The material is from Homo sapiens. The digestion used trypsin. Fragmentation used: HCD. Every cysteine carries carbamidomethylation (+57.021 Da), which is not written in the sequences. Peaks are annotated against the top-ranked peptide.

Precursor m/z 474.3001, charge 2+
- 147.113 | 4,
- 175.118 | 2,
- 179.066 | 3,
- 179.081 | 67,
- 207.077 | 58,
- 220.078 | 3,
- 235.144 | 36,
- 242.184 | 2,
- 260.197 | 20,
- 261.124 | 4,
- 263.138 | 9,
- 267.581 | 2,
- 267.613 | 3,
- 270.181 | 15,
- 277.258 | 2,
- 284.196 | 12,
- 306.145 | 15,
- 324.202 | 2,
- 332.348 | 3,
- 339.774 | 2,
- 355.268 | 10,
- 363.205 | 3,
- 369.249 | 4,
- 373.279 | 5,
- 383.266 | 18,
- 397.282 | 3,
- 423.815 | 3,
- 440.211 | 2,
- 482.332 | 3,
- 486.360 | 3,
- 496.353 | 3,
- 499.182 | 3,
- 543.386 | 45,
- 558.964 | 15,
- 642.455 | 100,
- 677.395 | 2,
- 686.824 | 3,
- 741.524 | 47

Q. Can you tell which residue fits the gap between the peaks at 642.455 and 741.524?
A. Difference 99.069, in line with valine (V) (residue mass 99.068).

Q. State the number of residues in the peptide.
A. 8 residues in total.

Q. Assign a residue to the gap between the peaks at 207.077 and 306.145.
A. Here the gap is 99.068, a match for valine (V) with its residue mass of 99.068.

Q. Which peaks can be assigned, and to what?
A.
- 642.455: y6
- 179.081: a1
- 207.077: b1
- 741.524: y7
- 543.386: y5
- 260.197: y2
- 383.266: int VGLI
- 306.145: b2
- 270.181: int VGL
- 284.196: int GLI
- 355.268: y3-H2O
- 373.279: y3
- 369.249: int VVGL
- 147.113: y1
- 486.360: y4
- 397.282: int GLII
- 242.184: y2-H2O

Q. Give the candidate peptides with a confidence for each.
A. (carb)-YVVGLIIK
Confidence: almost certain, 99%

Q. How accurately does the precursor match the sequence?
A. The mass error is +0.5 ppm, as the calculated m/z is 474.2999.

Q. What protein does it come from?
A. Exportin-1 (XPO1, O14980), residues 105 to 112.

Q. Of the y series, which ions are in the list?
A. y1, y2, y3, y4, y5, y6 and y7.